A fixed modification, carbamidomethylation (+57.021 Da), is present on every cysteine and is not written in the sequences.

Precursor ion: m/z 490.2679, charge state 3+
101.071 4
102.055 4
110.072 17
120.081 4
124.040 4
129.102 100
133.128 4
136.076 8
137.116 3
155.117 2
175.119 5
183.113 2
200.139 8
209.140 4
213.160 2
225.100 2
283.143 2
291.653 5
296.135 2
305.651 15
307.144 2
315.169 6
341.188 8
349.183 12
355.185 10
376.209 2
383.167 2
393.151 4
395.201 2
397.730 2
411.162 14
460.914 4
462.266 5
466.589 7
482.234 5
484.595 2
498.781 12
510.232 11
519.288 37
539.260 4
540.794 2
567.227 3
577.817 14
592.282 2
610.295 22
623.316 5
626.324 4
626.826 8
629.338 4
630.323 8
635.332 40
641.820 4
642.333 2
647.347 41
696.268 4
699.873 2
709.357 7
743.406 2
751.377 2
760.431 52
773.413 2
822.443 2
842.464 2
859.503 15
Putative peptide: AKDGTHVLQGLSSR [99%]
Calculated mass: 1467.7794 Da; Error: +1.7 ppm; Share of listed intensity explained: 65%; Protein: Ubiquitin thioesterase OTU1 (YOD1, Q5VVQ6); Residues: 53-66; Species: Homo sapiens
Assigned peaks: immonium Q = 101.071 | immonium H = 110.072 | y1 = 175.119 | b2-NH3 = 183.113 | b2 = 200.139 | VL internal = 213.160 | GTH internal = 296.135 | b6 2+ = 305.651 | b3 = 315.169 | y3 = 349.183 | b7 2+ = 355.185 | GTHV internal = 395.201 | DGTH internal = 411.162 | y4 = 462.266 | y13 3+ = 466.589 | p-NH3 3+ = 484.595 | y9 2+ = 498.781 | y5 = 519.288 | y10-NH3 2+ = 540.794 | y11 2+ = 577.817 | b6-H2O = 592.282 | b6 = 610.295 | y12-H2O 2+ = 626.324 | y12-NH3 2+ = 626.826 | y6-H2O = 629.338 | y6-NH3 = 630.323 | y12 2+ = 635.332 | y6 = 647.347 | b7 = 709.357 | y7-NH3 = 743.406 | y7 = 760.431 | b8 = 822.443 | y8-NH3 = 842.464 | y8 = 859.503

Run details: Sample origin: Homo sapiens. Sample details: extract: whole proteome; method: triplex SILAC (light/medium/heavy), basic reversed-phase fractionation, Q Exactive; silac mix: light DMSO, medium lenalidomide 1 uM, heavy lenalidomide 10 uM; fraction: 04. Peptides were generated by digestion with trypsin. Fragmentation mode: HCD.